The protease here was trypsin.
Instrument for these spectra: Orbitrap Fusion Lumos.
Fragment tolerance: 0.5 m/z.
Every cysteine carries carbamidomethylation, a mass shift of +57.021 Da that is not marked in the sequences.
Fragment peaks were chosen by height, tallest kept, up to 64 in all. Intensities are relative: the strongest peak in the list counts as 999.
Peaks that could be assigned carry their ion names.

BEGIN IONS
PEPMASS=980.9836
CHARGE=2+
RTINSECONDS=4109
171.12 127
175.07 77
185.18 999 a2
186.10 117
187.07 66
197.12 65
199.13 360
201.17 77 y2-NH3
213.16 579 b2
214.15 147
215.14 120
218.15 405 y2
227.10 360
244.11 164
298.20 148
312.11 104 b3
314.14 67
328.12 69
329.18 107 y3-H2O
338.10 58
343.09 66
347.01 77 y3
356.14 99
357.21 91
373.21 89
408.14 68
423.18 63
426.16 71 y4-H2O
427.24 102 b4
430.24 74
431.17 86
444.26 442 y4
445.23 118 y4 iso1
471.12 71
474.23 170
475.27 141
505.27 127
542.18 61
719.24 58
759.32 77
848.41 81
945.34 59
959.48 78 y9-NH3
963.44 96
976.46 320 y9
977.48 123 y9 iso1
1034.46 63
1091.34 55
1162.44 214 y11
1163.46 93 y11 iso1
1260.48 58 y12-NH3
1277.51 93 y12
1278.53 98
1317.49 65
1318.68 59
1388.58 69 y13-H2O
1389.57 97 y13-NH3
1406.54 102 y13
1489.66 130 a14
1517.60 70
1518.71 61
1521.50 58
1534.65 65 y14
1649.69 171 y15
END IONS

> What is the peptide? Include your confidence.
LVVDQEDADGRFATPEAK
How sure: very strong, 99%

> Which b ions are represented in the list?
b2, b3 and b4.

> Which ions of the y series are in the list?
y2, y3, y4, y9, y11, y12, y13, y14 and y15.

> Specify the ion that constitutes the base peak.
It is a2 at m/z 185.18: the first 2 residues (LV), charge 1+, minus CO.